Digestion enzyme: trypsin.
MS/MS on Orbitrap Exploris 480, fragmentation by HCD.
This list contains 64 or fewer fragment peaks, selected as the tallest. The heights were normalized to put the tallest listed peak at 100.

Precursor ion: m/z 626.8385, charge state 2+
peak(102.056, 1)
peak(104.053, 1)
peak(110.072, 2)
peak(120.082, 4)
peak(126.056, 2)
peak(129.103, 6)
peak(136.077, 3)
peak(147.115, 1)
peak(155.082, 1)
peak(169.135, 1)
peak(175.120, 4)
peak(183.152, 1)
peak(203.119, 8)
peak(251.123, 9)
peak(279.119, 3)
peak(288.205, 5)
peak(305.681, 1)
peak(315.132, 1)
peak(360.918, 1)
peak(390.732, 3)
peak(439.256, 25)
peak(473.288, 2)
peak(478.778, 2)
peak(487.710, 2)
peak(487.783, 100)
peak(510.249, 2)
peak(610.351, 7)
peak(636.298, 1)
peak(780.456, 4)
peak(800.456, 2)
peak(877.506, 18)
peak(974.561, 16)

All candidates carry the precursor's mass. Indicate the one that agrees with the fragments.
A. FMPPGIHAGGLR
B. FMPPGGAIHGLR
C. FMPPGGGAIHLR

Best fit: A

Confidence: 99%
Fragment annotation: 104.053 = immonium M, 110.072 = immonium H, 120.082 = immonium F, 155.082 = int. PG, 175.120 = y1, 251.123 = a2, 279.119 = b2, 288.205 = y2, 305.681 = y6²⁺, 390.732 = y8²⁺, 439.256 = y9²⁺, 473.288 = y5, 487.783 = y10²⁺, 610.351 = y6, 780.456 = y8, 877.506 = y9, 974.561 = y10